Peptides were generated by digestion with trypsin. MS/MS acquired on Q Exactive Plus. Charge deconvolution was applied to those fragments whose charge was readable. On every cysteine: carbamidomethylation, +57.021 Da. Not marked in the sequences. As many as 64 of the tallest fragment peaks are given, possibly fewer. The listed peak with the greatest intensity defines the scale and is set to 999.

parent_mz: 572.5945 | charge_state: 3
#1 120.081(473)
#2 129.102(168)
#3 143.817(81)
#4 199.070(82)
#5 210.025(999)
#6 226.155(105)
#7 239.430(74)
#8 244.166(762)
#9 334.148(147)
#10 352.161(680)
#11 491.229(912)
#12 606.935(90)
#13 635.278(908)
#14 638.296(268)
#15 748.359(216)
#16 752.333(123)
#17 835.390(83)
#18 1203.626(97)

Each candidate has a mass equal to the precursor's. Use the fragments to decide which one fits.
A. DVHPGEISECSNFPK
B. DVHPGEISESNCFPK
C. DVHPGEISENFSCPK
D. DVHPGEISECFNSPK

C, which is DVHPGEISENFSCPK. b and y ion matches: 6 for A, 6 for B, 8 for C and 6 for D.

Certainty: 0.99
Fragment matches: 244.166 [y2 +PK], 491.229 [y4 +SC], 638.296 [y5 +F], 752.333 [y6 +N], 352.161 [b3 +DVH], 635.278 [b6 +PGE], 748.359 [b7 +I], 835.390 [b8 +S], 129.102 [y1-H2O], 226.155 [y2-H2O], 334.148 [b3-H2O], 120.081 [imm. F]